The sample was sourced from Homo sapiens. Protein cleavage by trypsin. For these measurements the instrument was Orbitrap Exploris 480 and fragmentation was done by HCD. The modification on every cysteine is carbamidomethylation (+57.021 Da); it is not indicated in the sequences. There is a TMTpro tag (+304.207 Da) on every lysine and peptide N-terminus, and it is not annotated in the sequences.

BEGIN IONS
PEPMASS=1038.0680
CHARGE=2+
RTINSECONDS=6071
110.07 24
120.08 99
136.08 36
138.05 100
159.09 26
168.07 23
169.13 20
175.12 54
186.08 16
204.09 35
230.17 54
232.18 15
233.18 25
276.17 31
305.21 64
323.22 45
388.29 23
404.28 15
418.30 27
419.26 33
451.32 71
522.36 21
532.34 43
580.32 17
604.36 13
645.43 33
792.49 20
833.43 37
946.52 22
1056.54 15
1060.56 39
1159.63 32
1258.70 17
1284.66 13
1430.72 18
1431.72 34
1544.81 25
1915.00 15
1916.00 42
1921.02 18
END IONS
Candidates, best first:
* NIIFVETSFTTLETR (0.90)
Modifications: only the fixed ones
Chemical formula: C88[13C]7H152N20[15N]2O29
Calculated mass: 2074.1271 Da
Precursor mass error: -2.7 ppm
Share of listed intensity explained: 30%
Measured neutral mass: 2074.121 Da
Stretches of unproven order: V5-E13
Ion assignments:
120.08,F immonium
305.21,whole tag
175.12,y1+
532.34,b2+
419.26,b1+
645.43,b3+
276.17,y2+
792.49,b4+
1430.72,y12+